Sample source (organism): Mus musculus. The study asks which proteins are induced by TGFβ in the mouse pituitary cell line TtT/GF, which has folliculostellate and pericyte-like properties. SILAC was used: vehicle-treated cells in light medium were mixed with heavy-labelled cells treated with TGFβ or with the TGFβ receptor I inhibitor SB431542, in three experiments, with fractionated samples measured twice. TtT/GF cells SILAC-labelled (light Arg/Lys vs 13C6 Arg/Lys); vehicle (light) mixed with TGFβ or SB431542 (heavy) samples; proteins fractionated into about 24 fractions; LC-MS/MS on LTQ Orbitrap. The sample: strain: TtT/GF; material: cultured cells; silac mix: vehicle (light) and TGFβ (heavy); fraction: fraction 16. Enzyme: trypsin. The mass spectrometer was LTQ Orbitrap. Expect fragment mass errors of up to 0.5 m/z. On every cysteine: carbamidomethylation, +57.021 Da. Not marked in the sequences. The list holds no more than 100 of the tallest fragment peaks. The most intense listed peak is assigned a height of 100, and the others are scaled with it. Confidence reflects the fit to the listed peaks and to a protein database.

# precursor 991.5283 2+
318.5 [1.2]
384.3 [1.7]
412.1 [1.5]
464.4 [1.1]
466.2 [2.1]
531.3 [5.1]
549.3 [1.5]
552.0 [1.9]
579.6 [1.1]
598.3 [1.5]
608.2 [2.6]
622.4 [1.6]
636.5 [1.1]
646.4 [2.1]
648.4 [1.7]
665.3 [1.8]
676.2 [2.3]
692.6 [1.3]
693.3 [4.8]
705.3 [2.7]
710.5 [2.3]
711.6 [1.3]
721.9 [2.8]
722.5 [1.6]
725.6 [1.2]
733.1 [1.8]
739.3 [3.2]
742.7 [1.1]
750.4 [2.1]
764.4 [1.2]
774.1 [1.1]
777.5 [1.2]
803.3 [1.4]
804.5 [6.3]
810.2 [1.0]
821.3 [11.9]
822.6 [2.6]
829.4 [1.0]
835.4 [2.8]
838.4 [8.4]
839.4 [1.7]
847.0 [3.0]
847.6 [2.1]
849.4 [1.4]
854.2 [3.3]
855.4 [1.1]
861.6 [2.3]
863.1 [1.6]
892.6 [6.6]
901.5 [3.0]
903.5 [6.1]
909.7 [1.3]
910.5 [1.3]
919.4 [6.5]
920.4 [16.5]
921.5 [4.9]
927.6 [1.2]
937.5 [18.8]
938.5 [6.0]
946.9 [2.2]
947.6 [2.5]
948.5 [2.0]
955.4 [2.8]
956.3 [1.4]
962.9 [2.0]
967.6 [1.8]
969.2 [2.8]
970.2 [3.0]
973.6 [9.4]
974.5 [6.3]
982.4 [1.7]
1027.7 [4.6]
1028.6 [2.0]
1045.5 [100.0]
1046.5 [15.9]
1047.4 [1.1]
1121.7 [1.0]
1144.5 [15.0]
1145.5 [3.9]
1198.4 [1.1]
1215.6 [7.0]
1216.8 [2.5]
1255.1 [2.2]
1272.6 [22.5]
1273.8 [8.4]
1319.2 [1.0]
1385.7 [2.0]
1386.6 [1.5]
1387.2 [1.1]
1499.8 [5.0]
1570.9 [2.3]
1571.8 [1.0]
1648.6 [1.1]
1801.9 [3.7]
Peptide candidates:
* VVNVANLGAVPSSQDNVHR(+6), 99%
PTMs: a heavy SILAC label on R19 | Elemental formula: C77[13C]6H138N28O28 | Error: -0.8 ppm | Intensity explained: 68% | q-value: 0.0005 | From protein: AP-3 complex subunit beta-1 (Ap3b1, Q9Z1T1) | Protein positions: 1037-1055 | Order not shown by the fragments: V1-N3, P11-S12, S13-Q14, N16-H18
Fragment matches:
ion	m/z
b5-17	466.2
y4	531.3
y11^2	608.2
y5	646.4
b7	710.5
b7 isotope	711.6
a8	739.3
b9-17	821.3
y16^2	835.4
b9	838.4
b9 isotope	839.4
y7	861.6
b18^2	901.5
b10-18	919.4
b10-17	920.4
b10-17 isotope	921.5
b10	937.5
b10 isotope	938.5
y9	1045.5
y9 isotope	1046.5
y10	1144.5
y10 isotope	1145.5
y11	1215.6
y11 isotope	1216.8
y12	1272.6
y12 isotope	1273.8
y13	1385.7
y13 isotope	1386.6
y14	1499.8
y15	1570.9
y15 isotope	1571.8
b18	1801.9